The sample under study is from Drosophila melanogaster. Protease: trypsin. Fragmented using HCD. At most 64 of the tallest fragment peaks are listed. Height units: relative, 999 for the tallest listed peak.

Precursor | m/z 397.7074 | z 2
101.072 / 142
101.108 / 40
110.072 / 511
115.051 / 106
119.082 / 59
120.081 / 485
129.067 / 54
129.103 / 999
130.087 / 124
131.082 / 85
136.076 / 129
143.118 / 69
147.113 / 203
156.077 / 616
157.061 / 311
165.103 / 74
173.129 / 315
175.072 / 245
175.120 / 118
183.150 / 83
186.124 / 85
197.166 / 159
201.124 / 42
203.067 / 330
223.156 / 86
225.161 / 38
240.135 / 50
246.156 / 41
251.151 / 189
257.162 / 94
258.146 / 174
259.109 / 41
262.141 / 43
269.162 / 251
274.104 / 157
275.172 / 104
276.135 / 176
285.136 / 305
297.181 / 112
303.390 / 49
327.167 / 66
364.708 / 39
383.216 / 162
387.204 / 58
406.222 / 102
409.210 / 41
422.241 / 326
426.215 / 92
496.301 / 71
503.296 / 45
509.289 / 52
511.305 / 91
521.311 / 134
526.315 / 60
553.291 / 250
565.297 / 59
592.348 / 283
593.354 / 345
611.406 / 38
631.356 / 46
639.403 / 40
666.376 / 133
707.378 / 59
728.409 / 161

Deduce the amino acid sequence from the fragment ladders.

Charge 2+ and m/z 397.7074 put the neutral mass of the precursor at 793.400 Da.

Series: y; read from: C-terminus; start: water plus a proton (19.018):
y1 147.113: +128.095 = K
y2 275.172: +128.059 = Q
y3 422.241: +147.069 = F
y4 521.311: +99.070 = V
y5 592.348: +71.037 = A
y6 707.378: +115.030 = D
Interval from the last y ion to the full peptide (MH+): 87.03 = S

Series: b; read from: N-terminus; start: a proton (1.007):
b2 203.067: +202.060 = a gap consistent with A + M, or D + S
b3 274.104: +71.037 = A

Answer: the peptide is SDAVFQK, with calculated mass 793.397 Da.

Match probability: 0.99
Interpreted peaks:
  101.072 Q immonium
  101.108 K immonium
  120.081 F immonium
  129.103 y(1)-18
  130.087 y(1)-17
  147.113 y(1)
  175.072 a(2)
  203.067 b(2)
  257.162 y(2)-18
  258.146 y(2)-17
  274.104 b(3)
  275.172 y(2)
  422.241 y(3)
  503.296 y(4)-18
  521.311 y(4)
  592.348 y(5)
  707.378 y(6)